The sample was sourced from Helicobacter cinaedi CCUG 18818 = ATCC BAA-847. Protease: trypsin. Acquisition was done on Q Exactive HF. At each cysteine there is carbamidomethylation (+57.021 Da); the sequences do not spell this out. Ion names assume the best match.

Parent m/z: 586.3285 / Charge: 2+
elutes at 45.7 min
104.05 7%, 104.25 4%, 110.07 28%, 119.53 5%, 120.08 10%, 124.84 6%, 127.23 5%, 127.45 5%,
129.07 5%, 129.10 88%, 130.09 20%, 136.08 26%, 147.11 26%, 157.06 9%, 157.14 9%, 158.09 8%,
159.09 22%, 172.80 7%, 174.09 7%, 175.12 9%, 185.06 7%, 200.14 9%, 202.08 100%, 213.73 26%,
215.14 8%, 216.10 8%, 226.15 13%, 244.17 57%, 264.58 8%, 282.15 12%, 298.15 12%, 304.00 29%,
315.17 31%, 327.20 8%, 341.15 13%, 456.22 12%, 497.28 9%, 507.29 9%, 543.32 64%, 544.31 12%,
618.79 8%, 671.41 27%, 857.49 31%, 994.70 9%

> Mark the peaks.
y1 (147.11) | y2 (244.17) | y5 (543.32) | y6 (671.41) | y7 (857.49) | b2 (202.08) | b3 (315.17) | y1-H2O (129.10) | y1-NH3 (130.09) | y2-H2O (226.15) | y3-H2O (327.20) | b2-NH3 (185.06) | a2 (174.09) | immonium W (159.09)

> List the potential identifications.
* SNLWKPTTPK, confident

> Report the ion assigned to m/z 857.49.
The ion y7 accounts for m/z 857.49: the last 7 residues (WKPTTPK), charge 1+.